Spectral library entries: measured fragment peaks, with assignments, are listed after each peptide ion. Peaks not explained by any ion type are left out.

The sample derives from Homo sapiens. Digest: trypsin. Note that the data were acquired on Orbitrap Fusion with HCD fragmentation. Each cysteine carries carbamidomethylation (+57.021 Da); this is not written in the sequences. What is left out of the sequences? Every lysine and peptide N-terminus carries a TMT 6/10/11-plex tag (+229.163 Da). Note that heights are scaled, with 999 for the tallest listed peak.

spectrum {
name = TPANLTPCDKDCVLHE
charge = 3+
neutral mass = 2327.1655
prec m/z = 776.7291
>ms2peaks
230.17		999 [cleaved tag]
267.11		191 [y2-H2O]
283.14		169 [internal-PAN]
285.12		992 [y2]
303.22		231 [a1]
331.22		571 [b1]
398.20		107 [y3]
499.31		199 [b3]
613.35		877 [b4]
698.44		108 [a5]
726.43		314 [b5]
751.35		83 [y10 2+]
827.48		269 [b6]
836.44		167 [b11 2+]
845.40		130 [internal-PCDKD]
916.46		251 [b12 2+]
966.00		187 [b13 2+]
1005.43		124 [internal-PCDKDC]
1022.53		175 [b14 2+]
1501.69		206 [y10]
}
Reliability: 99%